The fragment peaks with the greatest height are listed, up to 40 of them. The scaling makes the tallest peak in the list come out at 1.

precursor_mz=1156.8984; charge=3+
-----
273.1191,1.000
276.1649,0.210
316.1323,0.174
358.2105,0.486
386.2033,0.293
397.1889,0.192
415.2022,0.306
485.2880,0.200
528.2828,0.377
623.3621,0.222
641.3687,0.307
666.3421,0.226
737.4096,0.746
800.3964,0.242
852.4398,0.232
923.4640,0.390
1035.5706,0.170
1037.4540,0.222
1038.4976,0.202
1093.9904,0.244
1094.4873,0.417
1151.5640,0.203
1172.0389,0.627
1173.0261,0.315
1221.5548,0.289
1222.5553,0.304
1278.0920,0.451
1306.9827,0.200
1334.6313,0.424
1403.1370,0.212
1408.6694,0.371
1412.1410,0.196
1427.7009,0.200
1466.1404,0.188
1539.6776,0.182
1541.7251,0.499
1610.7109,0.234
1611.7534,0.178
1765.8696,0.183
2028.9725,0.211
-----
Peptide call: ASNLPMSVIIVGVGGADFEAMEQLDADGGPLHTR via the M+1 peak, 90%
Elemental formula: C149H239N41O50S2
Intensity explained: 72%
Bonds covered: 16 of 33
Taxon: Homo sapiens
Residues the ladder does not order: A1-N3, P5-M6, S7-V8, G12-V13, G14-M21, E22-Q23, P30-H32, T33-R34
Peak assignments:
276.1649 → y2
623.3621 → y5
737.4096 → y7
852.4398 → y8
923.4640 → y9
1038.4976 → y10
1151.5640 → y11
1408.6694 → y13
1093.9904 → y21 2+
1172.0389 → y23 2+
1221.5548 → y24 2+
1278.0920 → y25 2+
1334.6313 → y26 2+
1427.7009 → y28 2+
1541.7251 → y30 2+
273.1191 → b3
386.2033 → b4
800.3964 → b8
358.2105 → a4
316.1323 → int(PMS)
415.2022 → int(PMSV)
528.2828 → int(PMSVI)
641.3687 → int(PMSVII)
1094.4873 → y21 2+ iso1

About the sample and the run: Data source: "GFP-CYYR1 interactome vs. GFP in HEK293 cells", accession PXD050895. This sample is of Homo sapiens origin. Experimental condition: strain: HEK293; material: cell lysate; extract: GFP-Trap affinity pull-down. The sample was digested using trypsin. The mass spectrometer used was Q Exactive HF-X, with HCD as the fragmentation method.